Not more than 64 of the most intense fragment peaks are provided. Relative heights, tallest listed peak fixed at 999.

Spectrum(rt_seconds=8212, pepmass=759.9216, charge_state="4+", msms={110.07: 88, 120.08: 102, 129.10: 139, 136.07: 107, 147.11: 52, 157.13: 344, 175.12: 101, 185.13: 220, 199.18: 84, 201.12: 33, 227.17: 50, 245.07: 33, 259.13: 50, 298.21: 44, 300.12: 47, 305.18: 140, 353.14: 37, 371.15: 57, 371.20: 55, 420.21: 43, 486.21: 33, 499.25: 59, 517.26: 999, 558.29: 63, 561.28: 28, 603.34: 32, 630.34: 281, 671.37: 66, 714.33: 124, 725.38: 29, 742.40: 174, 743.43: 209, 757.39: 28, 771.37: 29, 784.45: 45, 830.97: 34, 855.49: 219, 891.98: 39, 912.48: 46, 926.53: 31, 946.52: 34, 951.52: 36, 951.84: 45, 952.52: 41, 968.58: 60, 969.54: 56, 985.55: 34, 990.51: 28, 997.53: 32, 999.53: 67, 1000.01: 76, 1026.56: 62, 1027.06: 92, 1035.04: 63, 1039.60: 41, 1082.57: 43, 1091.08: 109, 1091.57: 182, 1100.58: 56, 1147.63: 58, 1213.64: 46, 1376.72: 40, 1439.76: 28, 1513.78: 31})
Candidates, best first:
- AIISNKDILATNGVIHYIDELLIPDSAK (99%)
Backbone bonds with an ion: 19 of 27 | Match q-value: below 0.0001 | Protein match: Transforming growth factor-beta-induced protein ig-h3 (TGFBI, Q15582) | Residues: 350-377 | Order not fixed by the main ion series: A1-I2, S4-D7, T11-N12, G13-I15, S26-A27
Peak identities: imm(H) 110.07; y1-H2O 129.10; imm(Y) 136.07; y1 147.11; a2 157.13; b2 185.13; int(II-CO) 199.18; y2-NH3 201.12; int(II) 227.17; int(DE) 245.07; y5²⁺ 259.13; b3 298.21; int(PDS) 300.12; y3 305.18; int(PDSA) 371.15; y4 420.21; y5-H2O 499.25; y5 517.26; y6 630.34; b7-NH3 725.38; b7 742.40; y7 743.43; y13²⁺ 757.39; b16²⁺ 830.97; b8 855.49; y16²⁺ 891.98; y26³⁺ 951.52; b9 968.58; y9 985.55; y18-H2O²⁺ 990.51; y18²⁺ 999.53; b19²⁺ 1026.56; b19²⁺ isotope 1027.06; y19²⁺ 1035.04; b10 1039.60; y10-H2O 1082.57; b20²⁺ 1091.08; y20²⁺ 1091.57; y10 1100.58; b21²⁺ 1147.63; y11 1213.64; y12 1376.72; y13 1513.78

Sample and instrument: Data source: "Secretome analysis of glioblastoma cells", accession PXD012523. The sample originates from Homo sapiens. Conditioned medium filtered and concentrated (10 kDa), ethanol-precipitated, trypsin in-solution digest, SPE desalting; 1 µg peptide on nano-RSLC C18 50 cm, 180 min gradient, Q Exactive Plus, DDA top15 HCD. Proteolysis was carried out with trypsin. Which fragmentation method? HCD.